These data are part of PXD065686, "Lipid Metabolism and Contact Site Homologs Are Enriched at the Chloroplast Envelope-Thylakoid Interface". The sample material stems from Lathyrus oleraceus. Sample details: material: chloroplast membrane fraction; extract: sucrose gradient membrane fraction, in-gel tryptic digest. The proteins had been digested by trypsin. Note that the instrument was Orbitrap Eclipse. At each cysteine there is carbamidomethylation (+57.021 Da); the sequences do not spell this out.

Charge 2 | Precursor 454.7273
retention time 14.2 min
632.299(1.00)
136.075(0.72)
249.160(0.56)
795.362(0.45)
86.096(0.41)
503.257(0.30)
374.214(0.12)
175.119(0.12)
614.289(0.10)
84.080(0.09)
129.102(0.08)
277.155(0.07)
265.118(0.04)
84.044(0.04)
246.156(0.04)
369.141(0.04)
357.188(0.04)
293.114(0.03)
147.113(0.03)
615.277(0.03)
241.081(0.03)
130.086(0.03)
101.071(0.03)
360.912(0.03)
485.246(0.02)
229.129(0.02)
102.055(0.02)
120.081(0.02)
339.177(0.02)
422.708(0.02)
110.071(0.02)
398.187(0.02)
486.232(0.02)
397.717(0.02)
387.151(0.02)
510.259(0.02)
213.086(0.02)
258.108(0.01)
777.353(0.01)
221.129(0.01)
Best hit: LYEEQAR - secure, 99%
Mods: none
Molecular formula: C39H61N11O14
Calculated monoisotopic mass: 907.4399 Da
Intensity explained: 91%
Neutral mass: 907.440 Da
Stretches of unproven order: none
What each peak is: 84.044 is imm E-H2O | 86.096 is imm L/I | 101.071 is imm Q | 102.055 is imm E | 136.075 is imm Y | 175.119 is y1+ | 229.129 is y2-NH3+ | 246.156 is y2+ | 249.160 is a2+ | 258.108 is internal-EQ | 265.118 is internal-YE-CO | 277.155 is b2+ | 293.114 is internal-YE | 357.188 is y3-NH3+ | 369.141 is internal-EEQ-H2O | 374.214 is y3+ | 387.151 is internal-EEQ | 398.187 is y6++ | 485.246 is y4-H2O+ | 486.232 is y4-NH3+ | 503.257 is y4+ | 614.289 is y5-H2O+ | 615.277 is y5-NH3+ | 632.299 is y5+ | 777.353 is y6-H2O+ | 795.362 is y6+